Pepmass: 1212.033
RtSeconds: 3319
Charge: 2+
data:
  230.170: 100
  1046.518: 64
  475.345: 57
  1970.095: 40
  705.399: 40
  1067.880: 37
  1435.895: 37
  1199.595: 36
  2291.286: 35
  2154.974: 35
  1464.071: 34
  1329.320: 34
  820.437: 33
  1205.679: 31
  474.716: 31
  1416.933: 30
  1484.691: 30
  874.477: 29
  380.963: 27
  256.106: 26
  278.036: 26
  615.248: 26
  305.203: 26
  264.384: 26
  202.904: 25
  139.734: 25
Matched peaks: 475.345 = y2 +VK(+229.16); 705.399 = y4 +DD; 820.437 = y5 +D; 1046.518 = y7 +PE; 230.170 = cleaved tag
Putative peptide: (+229.16)-RES(+79.97)RQES(+79.97)DPEDDDVK(+229.16), strong, 90%
Mods: a TMT 6/10/11-plex tag on the N-terminus, phosphorylation on S3, phosphorylation on S7 and a TMT 6/10/11-plex tag on K15 | Explained intensity: 31% | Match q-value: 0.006 | Taxon: Homo sapiens | Order not shown by the fragments: R1-D8, P9-E10, V14-K15

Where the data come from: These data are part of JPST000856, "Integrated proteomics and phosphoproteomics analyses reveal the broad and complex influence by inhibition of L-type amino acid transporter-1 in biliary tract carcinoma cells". Sample: Homo sapiens. Recorded for this sample: strain: KKU-055; material: biliary tract cancer cells; extract: whole proteome. Peptides were produced with trypsin as the protease. Instrument for these spectra: Q Exactive.